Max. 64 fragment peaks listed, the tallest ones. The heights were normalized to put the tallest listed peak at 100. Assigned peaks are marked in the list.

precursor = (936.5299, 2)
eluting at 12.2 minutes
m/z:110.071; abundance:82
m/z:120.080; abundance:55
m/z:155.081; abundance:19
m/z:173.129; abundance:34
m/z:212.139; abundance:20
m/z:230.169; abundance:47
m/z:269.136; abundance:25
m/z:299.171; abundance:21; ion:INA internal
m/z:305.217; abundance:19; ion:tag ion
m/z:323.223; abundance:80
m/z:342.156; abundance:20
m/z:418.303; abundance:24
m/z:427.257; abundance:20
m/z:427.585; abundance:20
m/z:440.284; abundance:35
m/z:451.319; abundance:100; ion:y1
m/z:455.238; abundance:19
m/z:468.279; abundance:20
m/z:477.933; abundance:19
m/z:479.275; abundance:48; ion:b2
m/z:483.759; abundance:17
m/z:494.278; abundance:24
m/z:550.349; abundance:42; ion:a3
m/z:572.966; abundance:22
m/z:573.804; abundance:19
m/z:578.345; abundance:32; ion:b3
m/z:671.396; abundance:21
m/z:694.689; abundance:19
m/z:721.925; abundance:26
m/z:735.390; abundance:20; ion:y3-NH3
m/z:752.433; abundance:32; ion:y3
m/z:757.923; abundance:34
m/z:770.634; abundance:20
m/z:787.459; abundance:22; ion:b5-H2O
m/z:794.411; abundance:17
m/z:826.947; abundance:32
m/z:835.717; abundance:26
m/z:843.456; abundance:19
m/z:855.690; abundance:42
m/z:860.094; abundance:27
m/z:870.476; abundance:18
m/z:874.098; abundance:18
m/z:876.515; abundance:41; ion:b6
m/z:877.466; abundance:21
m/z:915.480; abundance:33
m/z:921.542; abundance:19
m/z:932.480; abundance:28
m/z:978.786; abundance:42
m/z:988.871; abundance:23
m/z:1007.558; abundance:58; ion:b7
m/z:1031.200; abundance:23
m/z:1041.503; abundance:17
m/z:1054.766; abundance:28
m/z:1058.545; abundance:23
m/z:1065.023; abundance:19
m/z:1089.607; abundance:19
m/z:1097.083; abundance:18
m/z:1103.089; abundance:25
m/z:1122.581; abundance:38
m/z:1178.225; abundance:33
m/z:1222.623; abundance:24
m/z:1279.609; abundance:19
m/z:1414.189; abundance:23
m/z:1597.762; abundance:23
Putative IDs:
- [TMTpro]-SSVINAMLWDK[TMTpro] - 0.98
Mods: a TMTpro tag on the N-terminus and a TMTpro tag on K11
Explained intensity: 23%
Bond coverage: 6 of 10
Organism: Homo sapiens
Measured neutral mass: 1871.045 Da
Residues whose order the peaks leave open: S1-S2, I4-A6, W9-D10

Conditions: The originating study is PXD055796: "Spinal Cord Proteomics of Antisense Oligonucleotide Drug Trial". The sample was obtained from Homo sapiens. Recorded for this sample: run type: fraction series; material: spinal cord tissue; extract: high-pH reversed-phase peptide fraction; fraction: 24. Protease for the digest: trypsin. Tandem mass spectra were obtained on Orbitrap Astral by means of HCD fragmentation.